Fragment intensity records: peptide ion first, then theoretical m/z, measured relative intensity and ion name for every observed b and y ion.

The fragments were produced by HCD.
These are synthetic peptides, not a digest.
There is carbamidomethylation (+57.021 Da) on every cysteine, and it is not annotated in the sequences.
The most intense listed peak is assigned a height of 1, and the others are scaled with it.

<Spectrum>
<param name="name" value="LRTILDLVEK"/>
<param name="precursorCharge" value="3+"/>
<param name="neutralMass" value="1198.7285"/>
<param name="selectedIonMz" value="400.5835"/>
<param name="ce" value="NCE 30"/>
<mz_values>147.113 244.658 270.192 276.155 371.240 375.224 484.324 488.308 597.408 603.335 712.435 716.419 825.519</mz_values>
<intensity_values>0.225 0.014 0.084 0.332 0.259 0.412 1.000 0.250 0.146 0.566 0.416 0.097 0.039</intensity_values>
<annotation>"y1" "y4^2+" "b2" "y2" "b3" "y3" "b4" "y4" "b5" "y5" "b6" "y6" "b7"</annotation>
</Spectrum>

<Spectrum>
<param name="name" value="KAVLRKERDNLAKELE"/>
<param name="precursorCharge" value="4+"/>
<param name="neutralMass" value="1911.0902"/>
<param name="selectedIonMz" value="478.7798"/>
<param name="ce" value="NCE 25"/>
<mz_values>148.060 200.139 261.145 284.700 366.224 465.612 508.311 538.637 544.291 548.833 551.325 571.660 589.020 595.339 672.859 697.915 761.962 816.446 826.484</mz_values>
<intensity_values>0.191 0.007 0.065 0.013 0.014 0.018 0.036 0.024 0.007 0.006 0.100 0.248 0.161 1.000 0.012 0.037 0.010 0.007 0.013</intensity_values>
<annotation>"y1" "b2" "y2" "b5^2+" "b9^3+" "b12^3+" "b13^3+" "y13^3+" "y9^2+" "b9^2+" "b14^3+" "y14^3+" "b15^3+" "y15^3+" "y11^2+" "b12^2+" "b13^2+" "y7" "b14^2+"</annotation>
</Spectrum>

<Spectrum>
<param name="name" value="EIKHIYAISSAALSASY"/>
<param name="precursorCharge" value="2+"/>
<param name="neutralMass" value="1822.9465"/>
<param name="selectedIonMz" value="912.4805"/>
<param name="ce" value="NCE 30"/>
<mz_values>182.081 243.134 269.113 340.150 427.182 508.288 540.266 571.814 607.332 621.372 642.851 699.393 742.909 778.428 784.435 855.472 968.556 1055.588 1213.658 1284.695 1397.779</mz_values>
<intensity_values>0.535 0.090 0.960 0.236 0.162 0.175 0.200 0.121 0.426 0.299 1.000 0.371 0.289 0.208 0.179 0.251 0.494 0.226 0.235 0.620 0.245</intensity_values>
<annotation>"y1" "b2" "y2" "y3" "y4" "b4" "y5" "b10^2+" "b11^2+" "b5" "b12^2+" "b13^2+" "b14^2+" "b15^2+" "b6" "b7" "b8" "b9" "b11" "b12" "b13"</annotation>
</Spectrum>

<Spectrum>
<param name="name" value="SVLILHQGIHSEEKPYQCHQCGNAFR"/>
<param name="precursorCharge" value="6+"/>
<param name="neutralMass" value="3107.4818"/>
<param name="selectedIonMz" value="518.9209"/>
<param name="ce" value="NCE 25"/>
<mz_values>175.119 187.108 300.192 322.187 362.663 393.224 413.276 426.693 507.267 513.219 564.289 598.931 670.956 716.643 720.798 724.320 769.325 773.344 816.031 852.378</mz_values>
<intensity_values>0.095 1.000 0.098 0.063 0.022 0.102 0.021 0.201 0.115 0.178 0.307 0.078 0.238 0.118 0.053 0.223 0.226 0.101 0.174 0.044</intensity_values>
<annotation>"y1" "b2" "b3" "y2" "y6^2+" "y3" "b4" "y7^2+" "y4" "y12^3+" "y5" "y14^3+" "y16^3+" "y17^3+" "y11^2+" "y6" "y12^2+" "y19^3+" "y20^3+" "y7"</annotation>
</Spectrum>

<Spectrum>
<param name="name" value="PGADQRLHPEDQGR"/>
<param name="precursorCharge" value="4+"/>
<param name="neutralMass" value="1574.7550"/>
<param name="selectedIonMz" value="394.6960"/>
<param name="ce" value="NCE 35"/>
<mz_values>155.081 175.119 226.119 232.140 313.156 341.146 351.164 360.199 369.698 412.546 438.228 475.226 476.236 493.575 604.269 618.316 625.305 675.829 701.321 701.329 738.389</mz_values>
<intensity_values>0.312 0.222 0.252 0.079 0.095 0.472 1.000 0.683 0.064 0.257 0.129 0.708 0.151 0.230 0.847 0.057 0.141 0.067 0.503 0.503 0.084</intensity_values>
<annotation>"b2" "y1" "b3" "y2" "b6^2+" "b4" "y6^2+" "y3" "b7^2+" "y10^3+" "b8^2+" "y4" "y8^2+" "y13^3+" "y5" "y10^2+" "b6" "y11^2+" "y6" "b13^2+" "b7"</annotation>
</Spectrum>

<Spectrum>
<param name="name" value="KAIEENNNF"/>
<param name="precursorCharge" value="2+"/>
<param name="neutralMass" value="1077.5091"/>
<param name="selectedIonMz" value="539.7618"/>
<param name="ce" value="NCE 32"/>
<mz_values>166.086 200.139 280.129 313.223 394.172 400.201 442.266 457.222 571.309 685.352 766.300 799.394 879.384 913.437</mz_values>
<intensity_values>0.752 0.249 0.152 1.000 0.028 0.149 0.529 0.066 0.470 0.481 0.058 0.747 0.114 0.411</intensity_values>
<annotation>"y1" "b2" "y2" "b3" "y3" "b7^2+" "b4" "b8^2+" "b5" "b6" "y6" "b7" "y7" "b8"</annotation>
</Spectrum>

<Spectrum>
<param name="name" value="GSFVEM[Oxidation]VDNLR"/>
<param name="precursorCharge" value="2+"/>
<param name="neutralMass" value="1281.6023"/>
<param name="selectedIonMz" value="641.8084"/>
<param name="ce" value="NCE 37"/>
<mz_values>145.061 175.119 288.203 292.129 382.192 391.198 402.246 517.273 616.341 763.377 892.419 991.488 1138.556</mz_values>
<intensity_values>0.053 0.528 0.301 0.368 0.055 0.047 0.994 0.748 0.874 0.551 1.000 0.301 0.030</intensity_values>
<annotation>"b2" "y1" "y2" "b3" "y6^2+" "b4" "y3" "y4" "y5" "y6" "y7" "y8" "y9"</annotation>
</Spectrum>

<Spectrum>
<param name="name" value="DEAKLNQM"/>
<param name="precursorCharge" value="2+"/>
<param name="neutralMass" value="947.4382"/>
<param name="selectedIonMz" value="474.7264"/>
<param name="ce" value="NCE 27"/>
<mz_values>150.058 245.077 278.117 316.114 336.172 352.692 392.160 400.201 444.209 505.244 557.293 633.339 671.336 704.376 799.394</mz_values>
<intensity_values>0.470 1.000 0.073 0.104 0.047 0.023 0.074 0.102 0.057 0.044 0.137 0.213 0.328 0.799 0.235</intensity_values>
<annotation>"y1" "b2" "y2" "b3" "b6^2+" "y6^2+" "y3" "b7^2+" "b4" "y4" "b5" "y5" "b6" "y6" "b7"</annotation>
</Spectrum>

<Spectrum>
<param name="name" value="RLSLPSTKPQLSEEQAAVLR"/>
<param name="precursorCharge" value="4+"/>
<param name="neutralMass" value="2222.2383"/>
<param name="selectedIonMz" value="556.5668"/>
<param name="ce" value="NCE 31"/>
<mz_values>175.119 194.139 229.658 265.176 270.192 288.203 357.224 387.271 393.727 436.926 458.309 470.309 529.346 554.827 567.361 585.320 589.320 611.369 654.393 654.885 657.404 719.407 755.441 783.928 785.433 786.447 847.957 883.536 915.489</mz_values>
<intensity_values>0.177 0.018 0.029 0.019 0.026 0.263 0.098 0.436 0.012 0.025 0.924 0.686 1.000 0.095 0.033 0.011 0.044 0.172 0.062 0.104 0.314 0.361 0.190 0.311 0.049 0.114 0.120 0.131 0.062</intensity_values>
<annotation>"y1" "y3^2+" "y4^2+" "y5^2+" "b2" "y2" "b3" "y3" "y7^2+" "b12^3+" "y4" "b4" "y5" "b10^2+" "b5" "y16^3+" "b16^3+" "b11^2+" "b6" "b12^2+" "y6" "b13^2+" "b7" "b14^2+" "y14^2+" "y7" "b15^2+" "b8" "y8"</annotation>
</Spectrum>

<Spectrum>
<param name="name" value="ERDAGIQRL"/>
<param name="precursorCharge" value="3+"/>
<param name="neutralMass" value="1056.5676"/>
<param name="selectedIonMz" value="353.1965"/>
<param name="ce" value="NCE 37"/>
<mz_values>132.102 286.151 288.203 401.178 416.262 472.215 529.237 586.367</mz_values>
<intensity_values>0.133 0.649 0.193 0.444 1.000 0.094 0.496 0.142</intensity_values>
<annotation>"y1" "b2" "y2" "b3" "y3" "b4" "b5" "y5"</annotation>
</Spectrum>

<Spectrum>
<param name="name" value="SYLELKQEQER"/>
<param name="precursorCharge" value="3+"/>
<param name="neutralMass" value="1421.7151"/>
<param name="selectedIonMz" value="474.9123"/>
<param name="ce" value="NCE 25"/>
<mz_values>175.119 251.103 304.162 345.164 364.187 409.212 432.220 465.754 493.229 530.275 561.263 586.817 606.313 668.349 689.321 817.416 930.500 1059.543</mz_values>
<intensity_values>0.016 0.173 0.009 0.002 0.019 0.058 0.020 0.192 0.008 0.193 0.034 1.000 0.003 0.051 0.074 0.031 0.023 0.003</intensity_values>
<annotation>"y1" "b2" "y2" "y5^2+" "b3" "y6^2+" "y3" "y7^2+" "b4" "y8^2+" "y4" "y9^2+" "b5" "y10^2+" "y5" "y6" "y7" "y8"</annotation>
</Spectrum>

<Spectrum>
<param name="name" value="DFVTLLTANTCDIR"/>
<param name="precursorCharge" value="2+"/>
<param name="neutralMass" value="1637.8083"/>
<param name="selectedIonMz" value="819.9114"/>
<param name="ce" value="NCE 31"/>
<mz_values>175.119 263.103 288.203 362.171 403.230 463.219 532.264 563.261 576.303 664.308 689.387 778.351 849.388 950.436 1063.520 1176.604 1277.652 1376.720</mz_values>
<intensity_values>0.096 0.426 0.205 0.177 0.030 0.186 0.014 0.058 0.100 0.085 0.050 0.297 0.468 1.000 0.752 0.219 0.279 0.027</intensity_values>
<annotation>"y1" "b2" "y2" "b3" "y3" "b4" "y9^2+" "y4" "b5" "y5" "b6" "y6" "y7" "y8" "y9" "y10" "y11" "y12"</annotation>
</Spectrum>